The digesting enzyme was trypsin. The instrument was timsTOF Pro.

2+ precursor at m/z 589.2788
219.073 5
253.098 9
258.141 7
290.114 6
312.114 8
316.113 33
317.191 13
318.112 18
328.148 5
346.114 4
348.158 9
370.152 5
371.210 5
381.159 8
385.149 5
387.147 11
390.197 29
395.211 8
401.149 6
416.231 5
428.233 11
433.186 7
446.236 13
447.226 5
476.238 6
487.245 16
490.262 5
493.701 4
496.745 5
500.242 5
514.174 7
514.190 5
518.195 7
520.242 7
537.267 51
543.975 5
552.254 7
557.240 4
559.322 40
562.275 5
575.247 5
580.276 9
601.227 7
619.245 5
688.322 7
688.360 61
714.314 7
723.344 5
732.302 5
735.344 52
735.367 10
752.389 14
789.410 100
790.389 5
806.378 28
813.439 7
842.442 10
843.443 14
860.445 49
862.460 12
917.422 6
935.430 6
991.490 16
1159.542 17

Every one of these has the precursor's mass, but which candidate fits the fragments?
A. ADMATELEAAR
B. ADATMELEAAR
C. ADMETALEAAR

(A)

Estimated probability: 99%
Ions assigned: a3 = 290.114; y3 = 317.191; b3 = 318.112; y7 2+ = 395.211; y4-H2O = 428.233; y4 = 446.236; y9-H2O 2+ = 487.245; y5 = 559.322; parent-H2O 2+ = 580.276; b6-H2O = 601.227; b6 = 619.245; y6 = 688.360; b7-H2O = 714.314; y7 = 789.410; y8-H2O = 842.442; y8 = 860.445; y9 = 991.490